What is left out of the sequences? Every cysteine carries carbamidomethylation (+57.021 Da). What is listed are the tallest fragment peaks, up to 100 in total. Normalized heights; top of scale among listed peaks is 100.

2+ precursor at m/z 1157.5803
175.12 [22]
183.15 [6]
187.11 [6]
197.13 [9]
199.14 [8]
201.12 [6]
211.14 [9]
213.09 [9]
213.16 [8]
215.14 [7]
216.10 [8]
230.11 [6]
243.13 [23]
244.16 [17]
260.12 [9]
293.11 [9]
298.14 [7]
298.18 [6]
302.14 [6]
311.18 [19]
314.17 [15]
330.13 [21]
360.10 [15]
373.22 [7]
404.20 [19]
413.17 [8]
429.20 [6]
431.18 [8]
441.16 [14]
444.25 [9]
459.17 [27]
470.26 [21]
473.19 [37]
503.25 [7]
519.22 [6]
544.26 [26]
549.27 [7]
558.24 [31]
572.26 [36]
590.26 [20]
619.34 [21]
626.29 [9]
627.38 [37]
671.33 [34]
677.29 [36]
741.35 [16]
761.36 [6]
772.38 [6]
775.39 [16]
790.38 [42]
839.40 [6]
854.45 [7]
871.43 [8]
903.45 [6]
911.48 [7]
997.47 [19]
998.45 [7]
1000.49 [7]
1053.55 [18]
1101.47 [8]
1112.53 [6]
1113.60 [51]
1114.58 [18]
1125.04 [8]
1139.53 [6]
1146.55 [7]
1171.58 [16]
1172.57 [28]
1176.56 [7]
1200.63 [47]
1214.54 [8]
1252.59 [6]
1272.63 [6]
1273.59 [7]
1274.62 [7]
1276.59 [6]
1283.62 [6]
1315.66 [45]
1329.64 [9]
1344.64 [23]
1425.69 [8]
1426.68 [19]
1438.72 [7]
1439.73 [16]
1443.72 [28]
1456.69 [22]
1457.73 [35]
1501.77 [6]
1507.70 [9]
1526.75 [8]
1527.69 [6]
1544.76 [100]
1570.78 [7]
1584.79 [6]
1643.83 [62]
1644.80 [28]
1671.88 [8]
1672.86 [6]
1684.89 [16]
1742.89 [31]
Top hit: IEDDVVVTQDSPLILSADCPK 0.99
Formula: C99H164N24O37S
Calculated mass: 2313.1410 Da
Error: +2.2 ppm
Bond coverage: 16 of 20
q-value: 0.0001
Protein match: Xaa-Pro aminopeptidase 3 (Xpnpep3, B7ZMP1)
Organism: Mus musculus
Measured neutral mass: 2313.146 Da
Residues the ladder does not order: I1-E2, P12-L13, P20-K21
Fragment assignments: 183.15 is internal PL-28, 199.14 is internal VV, 201.12 is internal VT, 211.14 is internal PL, 215.14 is a(2), 230.11 is internal TQ, 243.13 is b(2), 244.16 is y(2), 298.18 is internal SPL, 314.17 is internal DVV, 330.13 is internal DDV, 360.10 is internal EDD, 404.20 is y(3), 429.20 is internal DDVV, 459.17 is internal EDDV, 473.19 is b(4), 519.22 is y(4), 544.26 is a(5), 572.26 is b(5), 590.26 is y(5), 671.33 is b(6), 677.29 is y(6), 790.38 is y(7), 871.43 is b(8), 903.45 is y(8), 1113.60 is y(10), 1200.63 is y(11), 1315.66 is y(12), 1425.69 is y(13)-18, 1426.68 is y(13)-17, 1443.72 is y(13), 1526.75 is y(14)-18, 1544.76 is y(14), 1643.83 is y(15), 1742.89 is y(16)

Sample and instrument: The sample material stems from Mus musculus. Experimental condition: genotype: wild type. Cleaved with trypsin. The spectra come from Q Exactive Plus, and fragmentation was by HCD.